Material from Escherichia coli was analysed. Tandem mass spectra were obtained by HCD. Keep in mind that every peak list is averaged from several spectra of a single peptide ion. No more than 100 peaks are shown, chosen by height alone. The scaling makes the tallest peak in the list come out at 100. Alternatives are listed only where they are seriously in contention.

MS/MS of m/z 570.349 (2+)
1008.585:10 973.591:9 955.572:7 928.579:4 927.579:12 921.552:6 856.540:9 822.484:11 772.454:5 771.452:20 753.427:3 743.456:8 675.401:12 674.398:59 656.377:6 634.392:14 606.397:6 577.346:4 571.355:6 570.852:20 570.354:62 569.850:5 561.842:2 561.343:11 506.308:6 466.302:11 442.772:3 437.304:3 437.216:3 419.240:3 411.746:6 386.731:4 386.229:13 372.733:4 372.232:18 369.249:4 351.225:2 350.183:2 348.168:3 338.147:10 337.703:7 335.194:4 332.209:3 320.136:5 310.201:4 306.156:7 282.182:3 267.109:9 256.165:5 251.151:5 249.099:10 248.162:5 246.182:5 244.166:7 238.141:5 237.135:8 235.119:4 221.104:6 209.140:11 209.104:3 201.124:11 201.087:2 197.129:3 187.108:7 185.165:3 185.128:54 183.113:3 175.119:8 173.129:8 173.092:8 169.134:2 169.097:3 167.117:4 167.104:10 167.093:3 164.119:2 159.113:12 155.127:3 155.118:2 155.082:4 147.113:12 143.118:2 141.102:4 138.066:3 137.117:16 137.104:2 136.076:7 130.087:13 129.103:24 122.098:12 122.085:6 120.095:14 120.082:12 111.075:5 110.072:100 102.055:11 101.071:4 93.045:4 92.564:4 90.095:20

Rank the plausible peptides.
LSVR(+10)PAHLAR(+10)
How sure: secure
Runners-up: -

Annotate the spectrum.
110.072 immonium H, 570.354 p++, 674.398 y6, 185.128 y1, 570.852 p++ isotope, 771.452 b7, 634.392 b6, 386.229 b7++, 159.113 internal SV-CO, 927.579 a9, 675.401 y6 isotope, 201.124 b2, 466.302 b4, 561.343 p-H2O++, 173.129 a2, 743.456 a7, 337.703 y6++, 955.572 b9, 187.108 internal SV, 306.156 internal PAH, 506.308 y4, 571.355 p++ 2nd isotope, 606.397 a6, 256.165 y2, 251.151 internal HL, 111.075 immonium H isotope, 772.454 b7 isotope, 167.117 y1-H2O, 928.579 a9 isotope, 577.346 y5, 141.102 internal PA-CO, 386.731 b7++ isotope, 369.249 y3, 282.182 b5++, 209.104 internal AH, 442.772 b8++, 419.240 internal PAHL, 169.097 internal PA, 183.113 b2-H2O, 561.842 p-H2O++ isotope

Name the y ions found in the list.
y1, y2, y3, y4, y5 and y6.

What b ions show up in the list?
b2, b4, b5, b6, b7, b8 and b9.